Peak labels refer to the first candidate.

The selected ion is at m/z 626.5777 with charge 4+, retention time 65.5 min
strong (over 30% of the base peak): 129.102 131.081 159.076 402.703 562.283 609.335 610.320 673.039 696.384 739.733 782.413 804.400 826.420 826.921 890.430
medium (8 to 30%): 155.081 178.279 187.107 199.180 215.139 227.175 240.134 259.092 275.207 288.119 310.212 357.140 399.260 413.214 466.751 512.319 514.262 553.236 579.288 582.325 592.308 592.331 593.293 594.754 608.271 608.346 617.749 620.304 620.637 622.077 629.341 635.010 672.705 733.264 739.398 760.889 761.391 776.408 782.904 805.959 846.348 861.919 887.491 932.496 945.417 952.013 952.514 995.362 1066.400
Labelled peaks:
275.207: y2 +KK
805.959: y14++
887.491: y15++ +Y
952.013: y16++ +E
635.010: y16+++
672.705: y17+++ +L
696.384: y18+++ +A
739.398: y19+++ +E
782.413: y20+++ +E
159.076: b2 +SA
288.119: b3 +E
129.102: y1-H2O
187.107: y3-NH3++
131.081: a2
622.077: precursor-H2O++++
673.039: y17+++ isotope
739.733: y19+++ isotope
952.514: y16++ isotope
Plausible peptides:
- SAEEALEYGLIDKILTHTEDKK, 0.90
Mods: none; Chemical formula: C110H179N27O39; Precursor mass error: -1.5 ppm; Source protein: ATP-dependent Clp protease proteolytic subunit (clpP, P80244); Residues: 176-197

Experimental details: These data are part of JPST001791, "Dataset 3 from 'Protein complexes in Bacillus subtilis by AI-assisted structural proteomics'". Biological source: Bacillus subtilis subsp. subtilis str. 168. In-cell crosslinking mass spectrometry with the cleavable crosslinker DSSO was used to map protein-protein interactions in Bacillus subtilis. For this dataset the soluble proteome of crosslinked cells was separated by protein size exclusion chromatography into pools, each digested, with crosslinked peptides enriched and fractionated by cation exchange and peptide size exclusion chromatography before LC-MS; results were used to validate AlphaFold-Multimer models. Protease for the digest: trypsin. MS instrument: Orbitrap Fusion Lumos.